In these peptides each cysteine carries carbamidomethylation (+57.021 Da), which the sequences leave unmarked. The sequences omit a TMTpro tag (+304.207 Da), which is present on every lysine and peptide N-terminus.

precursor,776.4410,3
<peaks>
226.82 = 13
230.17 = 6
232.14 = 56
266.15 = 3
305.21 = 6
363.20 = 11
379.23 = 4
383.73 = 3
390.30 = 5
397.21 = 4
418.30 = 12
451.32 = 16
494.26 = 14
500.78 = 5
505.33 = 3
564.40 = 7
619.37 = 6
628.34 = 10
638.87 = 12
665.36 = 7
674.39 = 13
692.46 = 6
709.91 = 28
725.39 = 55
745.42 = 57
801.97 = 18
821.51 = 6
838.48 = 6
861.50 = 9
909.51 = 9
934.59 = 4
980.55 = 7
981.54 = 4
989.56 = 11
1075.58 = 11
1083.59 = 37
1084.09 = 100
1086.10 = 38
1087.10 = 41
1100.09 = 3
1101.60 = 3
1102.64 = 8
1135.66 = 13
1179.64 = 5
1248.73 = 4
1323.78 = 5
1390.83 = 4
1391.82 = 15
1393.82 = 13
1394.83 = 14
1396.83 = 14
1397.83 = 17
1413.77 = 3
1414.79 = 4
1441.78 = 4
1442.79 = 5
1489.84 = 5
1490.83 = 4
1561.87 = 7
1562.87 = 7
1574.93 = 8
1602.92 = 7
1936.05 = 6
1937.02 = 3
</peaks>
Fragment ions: 232.14 -> y2, 266.15 -> y5 2+, 628.34 -> y6, 725.39 -> y7, 363.20 -> y7 2+, 838.48 -> y8, 909.51 -> y9, 980.55 -> y10, 1179.64 -> y12, 1561.87 -> y16, 383.73 -> b4 2+, 638.87 -> b9 2+, 674.39 -> b10 2+, 709.91 -> b11 2+, 1489.84 -> b12, 745.42 -> b12 2+, 1602.92 -> b13, 801.97 -> b13 2+, 1574.93 -> a13, 379.23 -> AIPP internal, 397.21 -> PALD internal, 494.26 -> PPALD internal, 305.21 -> intact tag, 1562.87 -> y16 M+1
Proposed sequence: GFTRPTAIQAAAIPPALDGR
P(correct): 99%
Mods: only the fixed ones | Molecular formula: C98[13C]7H172N28[15N]2O29 | Monoisotopic mass: 2326.3082 Da | Mass error: -3.0 ppm | Bond coverage: 10 of 19 | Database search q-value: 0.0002 | Measured neutral mass: 2326.301 Da | Order not shown by the fragments: G1-R4, P5-I8, A16-D18, G19-R20
Probable co-eluting peptide: ISNLEQLK, charge 2, m/z 776.98; its peaks: 451.32 -> y1, 505.33 -> b2, 564.40 -> y2, 619.37 -> b3, 692.46 -> y3, 821.51 -> y4, 861.50 -> b5, 934.59 -> y5, 989.56 -> b6, 1102.64 -> b7, 1135.66 -> y7

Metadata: Proteins were proteolysed with trypsin. The measurements were made on Orbitrap Fusion Lumos.